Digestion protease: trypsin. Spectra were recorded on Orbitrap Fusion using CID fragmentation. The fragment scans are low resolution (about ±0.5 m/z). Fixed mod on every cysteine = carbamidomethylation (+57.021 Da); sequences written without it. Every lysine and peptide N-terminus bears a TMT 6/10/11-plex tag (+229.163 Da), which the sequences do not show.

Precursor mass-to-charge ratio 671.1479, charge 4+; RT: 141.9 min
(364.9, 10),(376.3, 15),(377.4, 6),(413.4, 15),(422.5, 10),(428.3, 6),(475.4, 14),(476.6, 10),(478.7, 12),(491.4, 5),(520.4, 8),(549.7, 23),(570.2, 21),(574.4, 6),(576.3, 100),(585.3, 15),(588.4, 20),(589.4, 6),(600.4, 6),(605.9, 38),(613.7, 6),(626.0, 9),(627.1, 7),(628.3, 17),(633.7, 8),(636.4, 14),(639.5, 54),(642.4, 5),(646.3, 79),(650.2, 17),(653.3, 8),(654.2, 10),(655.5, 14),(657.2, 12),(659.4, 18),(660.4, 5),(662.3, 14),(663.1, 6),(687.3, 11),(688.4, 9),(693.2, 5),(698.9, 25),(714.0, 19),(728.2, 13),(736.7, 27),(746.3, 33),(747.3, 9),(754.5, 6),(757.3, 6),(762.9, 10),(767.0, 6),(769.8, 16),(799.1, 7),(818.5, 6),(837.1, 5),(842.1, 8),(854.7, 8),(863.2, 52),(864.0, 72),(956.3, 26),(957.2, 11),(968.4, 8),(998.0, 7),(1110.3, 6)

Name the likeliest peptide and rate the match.
  ASEAASPLPDSPGDKLVIVK (very strong, 99%)

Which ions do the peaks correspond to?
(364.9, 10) none,(376.3, 15) y1,(377.4, 6) none,(413.4, 15) none,(422.5, 10) none,(428.3, 6) none,(475.4, 14) y2,(476.6, 10) none,(478.7, 12) none,(491.4, 5) none,(520.4, 8) none,(549.7, 23) none,(570.2, 21) none,(574.4, 6) none,(576.3, 100) y12(3+) or b10-18(2+),(585.3, 15) none,(588.4, 20) y3,(589.4, 6) y3 iso1,(600.4, 6) none,(605.9, 38) none,(613.7, 6) none,(626.0, 9) none,(627.1, 7) none,(628.3, 17) b11(2+),(633.7, 8) none,(636.4, 14) none,(639.5, 54) none,(642.4, 5) none,(646.3, 79) y14(3+),(650.2, 17) none,(653.3, 8) none,(654.2, 10) none,(655.5, 14) none,(657.2, 12) none,(659.4, 18) b5,(660.4, 5) b5 iso1,(662.3, 14) none,(663.1, 6) none,(687.3, 11) none,(688.4, 9) none,(693.2, 5) none,(698.9, 25) none,(714.0, 19) y9(2+),(728.2, 13) none,(736.7, 27) none,(746.3, 33) b6,(747.3, 9) b6 iso1,(754.5, 6) none,(757.3, 6) none,(762.9, 10) b14(2+),(767.0, 6) none,(769.8, 16) none,(799.1, 7) none,(818.5, 6) none,(837.1, 5) none,(842.1, 8) none,(854.7, 8) none,(863.2, 52) none,(864.0, 72) none,(956.3, 26) none,(957.2, 11) none,(968.4, 8) none,(998.0, 7) b16(2+),(1110.3, 6) none

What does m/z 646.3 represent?
At m/z 646.3 the ion is y14(3+), which denotes the last 14 residues (PLPDSPGDKLVIVK), charge 3+.

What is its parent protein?
Tensin-3 (TNS3, Q68CZ2), residues 1144 to 1163.